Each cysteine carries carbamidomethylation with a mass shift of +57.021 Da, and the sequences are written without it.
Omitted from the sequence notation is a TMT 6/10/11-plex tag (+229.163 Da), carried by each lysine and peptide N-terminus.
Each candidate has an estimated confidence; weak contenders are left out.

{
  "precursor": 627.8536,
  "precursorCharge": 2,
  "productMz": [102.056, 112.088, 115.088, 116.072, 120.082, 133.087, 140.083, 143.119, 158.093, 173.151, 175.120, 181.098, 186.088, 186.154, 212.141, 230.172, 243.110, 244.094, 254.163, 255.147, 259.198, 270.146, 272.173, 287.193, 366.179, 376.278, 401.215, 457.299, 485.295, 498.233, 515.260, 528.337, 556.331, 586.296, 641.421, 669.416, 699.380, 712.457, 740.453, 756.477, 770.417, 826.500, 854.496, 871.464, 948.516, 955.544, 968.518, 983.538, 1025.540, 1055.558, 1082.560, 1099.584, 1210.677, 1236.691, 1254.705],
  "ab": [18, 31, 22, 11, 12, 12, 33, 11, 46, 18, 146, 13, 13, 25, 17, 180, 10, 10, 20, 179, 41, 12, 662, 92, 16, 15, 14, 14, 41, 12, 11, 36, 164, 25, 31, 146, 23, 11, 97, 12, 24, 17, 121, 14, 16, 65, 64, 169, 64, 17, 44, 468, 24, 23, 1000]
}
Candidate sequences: {"GPTAIANEPR": 0.99}
PTMs: only the fixed ones | Molecular formula: C51[13C]4H92N15[15N]O17 | Theoretical neutral mass: 1253.6931 Da | Bond coverage: 9 of 9 | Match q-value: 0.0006 | Source protein: Periplasmic nitrate reductase, electron transfer subunit (napB, P39186) | Protein positions: 43-52 | Measured neutral mass: 1253.693 Da | Stretches of unproven order: none
Peak labels: {"imm. E": 102.056, "imm. R-NH3": 112.088, "y(1)-NH3": 158.093, "y(1)": 175.120, "AN internal": 186.088, "cleaved tag": 230.172, "NE internal": 244.094, "y(2)-H2O": 254.163, "y(2)-NH3": 255.147, "a(1)": 259.198, "PTA internal": 270.146, "y(2)": 272.173, "b(1)": 287.193, "y(3)": 401.215, "a(3)": 457.299, "b(3)": 485.295, "y(4)-NH3": 498.233, "y(4)": 515.260, "a(4)": 528.337, "b(4)": 556.331, "y(5)": 586.296, "a(5)": 641.421, "b(5)": 669.416, "y(6)": 699.380, "a(6)": 712.457, "b(6)": 740.453, "y(7)": 770.417, "a(7)": 826.500, "b(7)": 854.496, "y(8)": 871.464, "a(8)": 955.544, "y(9)": 968.518, "b(8)": 983.538, "p": 1254.705}

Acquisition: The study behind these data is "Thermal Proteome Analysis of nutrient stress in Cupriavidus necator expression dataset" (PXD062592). Species sampled: Cupriavidus necator H16. The sample: strain: H16; material: cells. Cleavage enzyme: trypsin. Measurements were performed with Q Exactive as the instrument. The software merged each recognised isotope cluster into one peak at charge 1.